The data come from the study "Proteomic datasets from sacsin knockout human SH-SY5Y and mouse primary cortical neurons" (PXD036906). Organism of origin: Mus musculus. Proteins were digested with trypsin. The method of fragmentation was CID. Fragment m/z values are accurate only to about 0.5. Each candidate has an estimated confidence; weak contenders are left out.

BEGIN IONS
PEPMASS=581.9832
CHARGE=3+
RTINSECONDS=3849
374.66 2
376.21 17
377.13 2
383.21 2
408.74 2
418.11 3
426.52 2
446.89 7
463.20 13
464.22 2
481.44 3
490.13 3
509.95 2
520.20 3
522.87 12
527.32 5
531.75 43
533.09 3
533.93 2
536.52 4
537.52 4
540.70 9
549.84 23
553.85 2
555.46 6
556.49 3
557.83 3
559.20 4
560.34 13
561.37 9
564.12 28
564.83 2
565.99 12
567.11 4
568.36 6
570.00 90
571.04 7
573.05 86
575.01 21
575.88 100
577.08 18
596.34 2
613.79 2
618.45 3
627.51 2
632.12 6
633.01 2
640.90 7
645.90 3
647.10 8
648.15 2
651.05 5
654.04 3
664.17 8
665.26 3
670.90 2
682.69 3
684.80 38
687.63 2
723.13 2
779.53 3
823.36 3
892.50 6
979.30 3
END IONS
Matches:
1. [+229.1629]-LC[+57.0215]FLESTSNSK[+229.1629] [0.99]
Modified residues: a TMT 6/10/11-plex tag on the N-terminus, carbamidomethylation on C2 and a TMT 6/10/11-plex tag on K11
Chemical formula: C70[13C]8H128N16[15N]2O24S
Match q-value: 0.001
Protein's organism: Mus musculus
Neutral mass: 1742.928 Da
Interpreted peaks:
- 376.21: y(1)
- 463.20: y(2)
- 664.17: y(4)
- 383.21: y(5)++
- 892.50: b(5)
- 979.30: b(6)
- 540.70: b(7)++
- 684.80: b(10)++
- 560.34: y(3)-NH3
- 531.75: b(7)-H2O++
- 575.88: parent-H2O+++
- 377.13: y(1) iso1
- 464.22: y(2) iso1
- 665.26: y(4) iso1